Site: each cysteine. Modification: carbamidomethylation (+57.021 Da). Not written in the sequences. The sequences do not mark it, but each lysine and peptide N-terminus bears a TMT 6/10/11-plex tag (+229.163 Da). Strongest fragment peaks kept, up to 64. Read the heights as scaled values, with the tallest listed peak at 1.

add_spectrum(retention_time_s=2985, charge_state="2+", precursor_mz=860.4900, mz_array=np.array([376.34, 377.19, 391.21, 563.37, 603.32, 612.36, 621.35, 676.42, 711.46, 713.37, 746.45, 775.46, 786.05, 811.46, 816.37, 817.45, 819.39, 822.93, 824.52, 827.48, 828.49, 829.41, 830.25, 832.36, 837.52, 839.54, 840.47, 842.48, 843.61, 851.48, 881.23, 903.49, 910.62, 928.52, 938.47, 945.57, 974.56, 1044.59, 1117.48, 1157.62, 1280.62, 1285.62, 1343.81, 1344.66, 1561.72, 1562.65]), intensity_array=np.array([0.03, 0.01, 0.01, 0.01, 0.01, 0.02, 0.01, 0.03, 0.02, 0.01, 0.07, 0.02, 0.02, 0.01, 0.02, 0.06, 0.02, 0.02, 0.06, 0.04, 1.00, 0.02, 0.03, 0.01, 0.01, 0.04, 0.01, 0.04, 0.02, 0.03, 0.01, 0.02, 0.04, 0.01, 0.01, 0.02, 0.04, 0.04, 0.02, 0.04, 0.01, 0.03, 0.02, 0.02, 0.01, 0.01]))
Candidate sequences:
1. M(+15.99)SVIVQAPSGEK 99%
Elemental formula: C69[13C]8H132N16[15N]2O23S | Monoisotopic mass: 1718.9643 Da | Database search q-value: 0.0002 | Protein's organism: Homo sapiens | Measured neutral mass: 1718.965 Da | Residues the ladder does not order: S2-V3, P8-E11
Fragment annotation:
- 376.34: y1
- 676.42: b4
- 746.45: y5
- 775.46: b5
- 817.45: y6
- 851.48: p-H2O++
- 903.49: b6
- 945.57: y7
- 974.56: b7
- 1044.59: y8
- 1157.62: y9
- 1343.81: y11

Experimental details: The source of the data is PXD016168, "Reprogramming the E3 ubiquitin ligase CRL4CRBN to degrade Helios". Organism: Homo sapiens. The sample: run type: fraction series; strain: Jurkat; material: cells; health: T-cell acute lymphoblastic leukemia cell line; time: 4 hours; tmt channels: vehicle (DMSO) x3, ALV1 1 µM, ALV2 1 µM; fraction: 4. Protease used: trypsin. Spectra were recorded on Orbitrap Fusion Lumos using CID fragmentation. MS2 resolution: low (0.5 m/z tolerance).